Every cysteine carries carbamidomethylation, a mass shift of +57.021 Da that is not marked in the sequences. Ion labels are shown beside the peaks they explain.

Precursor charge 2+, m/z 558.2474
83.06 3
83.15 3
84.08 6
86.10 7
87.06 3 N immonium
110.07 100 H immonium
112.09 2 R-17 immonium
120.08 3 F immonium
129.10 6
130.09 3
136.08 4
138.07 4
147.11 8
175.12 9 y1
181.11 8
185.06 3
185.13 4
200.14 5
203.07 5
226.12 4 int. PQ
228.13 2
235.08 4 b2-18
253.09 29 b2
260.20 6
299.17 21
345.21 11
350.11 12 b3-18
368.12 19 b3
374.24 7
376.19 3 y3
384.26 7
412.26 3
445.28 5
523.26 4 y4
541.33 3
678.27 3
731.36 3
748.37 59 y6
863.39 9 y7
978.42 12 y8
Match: HDDPQFNSR (confidence 99%)
Molecular formula: C46H66N16O17
Monoisotopic mass: 1114.4792 Da
Precursor error: +1.0 ppm
Intensity explained: 66%
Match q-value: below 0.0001
Stretches of unproven order: P4-Q5, N7-S8

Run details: Protease used: trypsin. Fragmentation by HCD.